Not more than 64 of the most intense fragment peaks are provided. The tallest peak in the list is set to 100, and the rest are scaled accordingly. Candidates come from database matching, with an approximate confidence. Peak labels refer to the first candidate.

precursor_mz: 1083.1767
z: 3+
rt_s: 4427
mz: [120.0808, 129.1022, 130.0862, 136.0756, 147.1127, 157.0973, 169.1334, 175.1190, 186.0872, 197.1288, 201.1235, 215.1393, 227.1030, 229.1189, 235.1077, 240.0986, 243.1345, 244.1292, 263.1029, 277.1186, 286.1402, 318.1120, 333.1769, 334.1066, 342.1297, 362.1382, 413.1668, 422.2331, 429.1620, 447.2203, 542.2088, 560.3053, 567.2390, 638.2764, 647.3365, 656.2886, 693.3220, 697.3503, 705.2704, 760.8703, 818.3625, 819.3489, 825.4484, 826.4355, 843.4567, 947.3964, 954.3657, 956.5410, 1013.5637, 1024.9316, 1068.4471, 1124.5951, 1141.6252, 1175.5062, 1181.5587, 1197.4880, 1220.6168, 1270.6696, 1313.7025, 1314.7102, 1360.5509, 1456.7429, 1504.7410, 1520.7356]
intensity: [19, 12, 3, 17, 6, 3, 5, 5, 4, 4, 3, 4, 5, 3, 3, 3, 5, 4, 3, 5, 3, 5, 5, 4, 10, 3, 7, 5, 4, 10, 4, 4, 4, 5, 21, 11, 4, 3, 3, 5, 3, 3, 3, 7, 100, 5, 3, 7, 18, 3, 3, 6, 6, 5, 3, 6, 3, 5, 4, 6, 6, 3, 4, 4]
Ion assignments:
y1 +K: 147.11
y3 +GE: 333.18
y4 +N: 447.22
y5 +L: 560.31
y6 +S: 647.34
y8 +PV: 843.46
y8(2+): 422.23
y9 +I: 956.54
y10 +G: 1013.56
y11 +Q: 1141.63
y12 +E: 1270.67
b2 +GV: 157.10
b3 +S: 244.13
b7: 656.29
b11: 1068.45
b12 +E: 1197.49
b13 +Y: 1360.55
y1-NH3: 130.09
y8-H2O: 825.45
y8-NH3: 826.44
y11-NH3: 1124.60
b6-H2O: 567.24
b7-H2O: 638.28
a2: 129.10
int PV-CO: 169.13
int QG: 186.09
int PV: 197.13
int SL: 201.12
int LE-CO: 215.14
int PE: 227.10
int LD: 229.12
int DF-CO: 235.11
int LE: 243.13
int DF: 263.10
int FE: 277.12
int PED: 342.13
int PEDA: 413.17
int SPED: 429.16
int PDEAE: 542.21
int PDEAEY: 705.27
immonium F: 120.08
immonium Y: 136.08
Peptide: GVSPEDAPDEAEYLELDFEQGIPVSLNGEK
Match confidence: 99%
Other contenders: none close
PTMs: none
Molecular formula: C142H215N33O54
Explained intensity: 81%
Backbone bonds with an ion: 16 of 29
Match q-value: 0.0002
Precursor neutral mass: 3246.508 Da
Residues the ladder does not order: G1-V2, P4-A7, P8-A11, L14-F18, P23-V24, G28-E29

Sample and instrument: Proteolysis: trypsin. Instrument and fragmentation method: Orbitrap Exploris 480, HCD.